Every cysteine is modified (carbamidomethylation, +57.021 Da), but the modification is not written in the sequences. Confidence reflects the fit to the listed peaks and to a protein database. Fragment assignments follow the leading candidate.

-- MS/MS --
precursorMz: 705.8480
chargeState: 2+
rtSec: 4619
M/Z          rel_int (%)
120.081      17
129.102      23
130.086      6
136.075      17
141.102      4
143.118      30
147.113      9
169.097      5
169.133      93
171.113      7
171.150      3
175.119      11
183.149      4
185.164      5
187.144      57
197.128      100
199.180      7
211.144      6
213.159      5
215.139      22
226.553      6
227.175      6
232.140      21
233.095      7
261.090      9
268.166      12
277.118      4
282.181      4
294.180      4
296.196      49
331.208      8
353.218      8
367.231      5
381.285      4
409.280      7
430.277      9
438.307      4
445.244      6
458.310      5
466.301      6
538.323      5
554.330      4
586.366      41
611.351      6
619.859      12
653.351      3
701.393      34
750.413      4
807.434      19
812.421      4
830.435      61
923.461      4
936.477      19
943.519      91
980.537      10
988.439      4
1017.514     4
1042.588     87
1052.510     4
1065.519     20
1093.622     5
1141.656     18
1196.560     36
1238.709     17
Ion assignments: 175.119 is y1+ +R; 232.140 is y2+ +G; 458.310 is y4+ +LI; 750.413 is y6+ +YE; 807.434 is y7+ +G; 936.477 is y8+ +E; 1065.519 is y9+ +E; 1196.560 is y10+ +M; 215.139 is b2+ +TI; 197.128 is b2-H2O+; 187.144 is a2+; 136.075 is imm. Y
Proposed sequence: TIMEEGYELIGR
Estimated probability: 99%
PTMs: none
Formula: C61H99N15O21S
Calculated mass: 1409.6861 Da
Bond coverage: 8 of 11
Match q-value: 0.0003
Protein match: Hydrogenase, Fe-only (Ferpe_0292, H9UA90)
Protein positions: 276-287
Organism: Fervidobacterium pennivorans
Observed mass: 1409.681 Da
Specificity: one end was not made by the enzyme
Order taken from the database: T1-I2, Y7-E8

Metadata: Sample species: Fervidobacterium pennivorans DSM 9078. Sample details: strain: DSM 9078; genome: CP003260. Proteolytic enzyme: trypsin. MS used: Orbitrap Exploris 480.